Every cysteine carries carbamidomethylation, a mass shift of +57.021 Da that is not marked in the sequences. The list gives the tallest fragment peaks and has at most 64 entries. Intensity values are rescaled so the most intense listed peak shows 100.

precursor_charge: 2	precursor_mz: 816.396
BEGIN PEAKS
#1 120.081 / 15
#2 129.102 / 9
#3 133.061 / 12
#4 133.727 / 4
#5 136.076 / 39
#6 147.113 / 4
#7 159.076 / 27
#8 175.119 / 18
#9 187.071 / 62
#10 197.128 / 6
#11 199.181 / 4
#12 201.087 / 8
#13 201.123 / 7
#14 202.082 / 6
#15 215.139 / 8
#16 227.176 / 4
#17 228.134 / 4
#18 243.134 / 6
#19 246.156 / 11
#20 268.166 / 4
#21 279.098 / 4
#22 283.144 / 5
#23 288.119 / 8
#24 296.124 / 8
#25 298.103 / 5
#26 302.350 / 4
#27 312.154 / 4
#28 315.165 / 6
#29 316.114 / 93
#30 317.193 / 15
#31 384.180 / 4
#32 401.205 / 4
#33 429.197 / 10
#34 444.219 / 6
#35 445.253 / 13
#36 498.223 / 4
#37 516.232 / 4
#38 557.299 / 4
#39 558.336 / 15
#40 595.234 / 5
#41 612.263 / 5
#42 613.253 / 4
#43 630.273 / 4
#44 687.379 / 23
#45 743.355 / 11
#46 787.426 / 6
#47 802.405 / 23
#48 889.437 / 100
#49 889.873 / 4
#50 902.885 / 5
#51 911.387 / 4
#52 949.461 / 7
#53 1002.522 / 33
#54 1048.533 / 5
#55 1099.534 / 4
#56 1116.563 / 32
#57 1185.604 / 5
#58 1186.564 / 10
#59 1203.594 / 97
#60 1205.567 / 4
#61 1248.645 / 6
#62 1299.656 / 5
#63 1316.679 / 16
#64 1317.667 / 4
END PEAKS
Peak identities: 175.12 = y1, 246.16 = y2, 317.19 = y3, 445.25 = y4, 558.34 = y5, 687.38 = y6, 802.41 = y7, 889.44 = y8, 1002.52 = y9, 1116.56 = y10, 1203.59 = y11, 1316.68 = y12, 187.07 = b2, 316.11 = b3, 429.20 = b4, 516.23 = b5, 630.27 = b6, 743.36 = b7, 1099.53 = y10-NH3, 1186.56 = y11-NH3, 1299.66 = y12-NH3, 298.10 = b3-H2O, 498.22 = b5-H2O, 612.26 = b6-H2O, 159.08 = a2, 288.12 = a3, 401.21 = a4, 201.09 = int. AE, 201.12 = int. IS, 202.08 = int. SN, 215.14 = int. EI-CO, 228.13 = int. NL, 243.13 = int. EI, 315.17 = int. ISN
ID: DAEISNLSDELQAAR - 99%
Theoretical neutral mass: 1630.7798 Da; Share of listed intensity explained: 78%; Bond coverage: 13 of 14; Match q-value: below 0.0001; Taxon: Giardia duodenalis; Measured neutral mass: 1630.777 Da; Residues the ladder does not order: D1-A2

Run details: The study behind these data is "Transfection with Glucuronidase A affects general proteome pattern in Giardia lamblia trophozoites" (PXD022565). Species: Giardia duodenalis assemblage B. Sample details: strain: WBC6; material: trophozoites; genotype: wild type (untransfected); medium: modified TYI-S-33. Digestion of the proteins employed trypsin. Which instrument and fragmentation? Q Exactive HF and HCD.